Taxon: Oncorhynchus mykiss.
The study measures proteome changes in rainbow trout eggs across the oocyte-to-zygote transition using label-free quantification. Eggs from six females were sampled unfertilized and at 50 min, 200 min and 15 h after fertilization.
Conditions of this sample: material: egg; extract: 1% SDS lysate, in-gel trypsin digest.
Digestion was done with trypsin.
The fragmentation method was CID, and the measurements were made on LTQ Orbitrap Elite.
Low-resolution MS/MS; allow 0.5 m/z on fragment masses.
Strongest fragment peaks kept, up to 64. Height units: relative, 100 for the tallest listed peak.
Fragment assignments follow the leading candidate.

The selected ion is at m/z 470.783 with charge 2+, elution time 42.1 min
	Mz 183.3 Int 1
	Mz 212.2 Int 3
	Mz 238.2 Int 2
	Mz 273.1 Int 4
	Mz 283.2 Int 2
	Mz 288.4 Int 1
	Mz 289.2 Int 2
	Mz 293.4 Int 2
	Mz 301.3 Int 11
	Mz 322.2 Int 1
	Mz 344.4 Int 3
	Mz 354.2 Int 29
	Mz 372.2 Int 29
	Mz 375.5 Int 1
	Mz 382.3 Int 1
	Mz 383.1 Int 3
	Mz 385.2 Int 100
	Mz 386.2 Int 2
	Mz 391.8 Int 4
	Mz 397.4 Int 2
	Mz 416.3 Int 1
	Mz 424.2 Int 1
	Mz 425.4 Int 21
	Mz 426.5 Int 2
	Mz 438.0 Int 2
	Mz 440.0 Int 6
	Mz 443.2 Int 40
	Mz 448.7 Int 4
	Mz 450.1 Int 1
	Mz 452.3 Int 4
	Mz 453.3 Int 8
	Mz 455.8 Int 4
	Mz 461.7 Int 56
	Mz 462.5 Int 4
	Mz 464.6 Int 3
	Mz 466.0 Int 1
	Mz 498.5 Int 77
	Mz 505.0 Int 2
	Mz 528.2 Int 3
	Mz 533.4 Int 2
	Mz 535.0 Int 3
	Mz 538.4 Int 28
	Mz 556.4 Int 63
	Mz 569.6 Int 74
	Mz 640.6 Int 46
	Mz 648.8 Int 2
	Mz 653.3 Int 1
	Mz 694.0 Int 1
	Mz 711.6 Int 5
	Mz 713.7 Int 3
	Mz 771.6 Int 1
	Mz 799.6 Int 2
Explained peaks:
- 212.2: b3-H2O
- 283.2: b4-H2O
- 301.3: b4
- 354.2: b5-H2O
- 372.2: b5
- 385.2: y3
- 386.2: y3 13C
- 391.8: y8++
- 425.4: b6-H2O
- 426.5: b6-H2O 13C
- 443.2: b6
- 461.7: prec-H2O++
- 498.5: y4
- 538.4: b7-H2O
- 556.4: b7
- 569.6: y5
- 640.6: y6
- 711.6: y7
Ranked matches:
1. GTAAAALPLR: 0.99
Mods: none
Elemental formula: C41H73N13O12
Share of listed intensity explained: 88%
Backbone bonds with an ion: 6 of 9
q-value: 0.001
Specificity: one end was not made by the enzyme
Residues whose order the peaks leave open: G1-T2, P8-R10